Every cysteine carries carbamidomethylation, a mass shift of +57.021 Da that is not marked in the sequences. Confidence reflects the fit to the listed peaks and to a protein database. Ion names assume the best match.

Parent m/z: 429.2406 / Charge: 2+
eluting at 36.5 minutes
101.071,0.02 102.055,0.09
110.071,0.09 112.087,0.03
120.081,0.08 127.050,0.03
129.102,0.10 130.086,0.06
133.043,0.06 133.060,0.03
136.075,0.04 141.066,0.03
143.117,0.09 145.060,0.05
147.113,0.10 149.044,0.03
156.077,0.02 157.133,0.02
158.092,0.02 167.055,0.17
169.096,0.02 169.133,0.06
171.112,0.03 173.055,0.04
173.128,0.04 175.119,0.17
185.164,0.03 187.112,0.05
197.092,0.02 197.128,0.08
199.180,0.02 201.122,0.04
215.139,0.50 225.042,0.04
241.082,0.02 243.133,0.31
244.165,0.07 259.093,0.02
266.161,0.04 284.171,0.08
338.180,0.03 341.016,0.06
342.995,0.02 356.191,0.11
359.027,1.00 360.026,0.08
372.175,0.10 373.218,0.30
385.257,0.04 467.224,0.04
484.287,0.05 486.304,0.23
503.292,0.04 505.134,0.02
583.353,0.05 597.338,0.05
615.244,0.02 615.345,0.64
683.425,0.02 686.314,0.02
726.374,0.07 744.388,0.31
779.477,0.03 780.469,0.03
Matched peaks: 175.119 (y1+) | 373.218 (y3+) | 486.304 (y4+) | 615.345 (y5+) | 744.388 (y6+) | 243.133 (b2+) | 372.175 (b3+) | 158.092 (y1-NH3+) | 356.191 (y3-NH3+) | 597.338 (y5-H2O+) | 726.374 (y6-H2O+) | 215.139 (a2+) | 241.082 (internal EE-H2O) | 259.093 (internal EE) | 102.055 (immonium E) | 112.087 (immonium R-NH3)
Rank 1: LEELPTR, probability 99%
Modifications: none | Calculated mass: 856.4654 Da | Explained intensity: 48% | Cleavages seen: 5 of 6 | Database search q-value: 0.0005 | Precursor neutral mass: 856.467 Da
Apparently also in the isolation window: DGGDCPVVSIHK/3 at m/z 428.54, with 147.113 (y1+) | 173.055 (b2+) | 284.171 (y2+) | 484.287 (y4+) | 505.134 (b5+) | 583.353 (y5+) | 779.477 (y7+)

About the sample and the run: Species of origin: Marchantia polymorpha. The sample: run type: fraction series; material: thallus with rhizoids; pooled conditions: Tak-1, Tak-2, Mpfer-1, Mpmri-1; extract: strong cation exchange fractionation; fraction: SCX fraction 5. Digestion enzyme: trypsin. Data were collected with HCD fragmentation on Q Exactive Plus.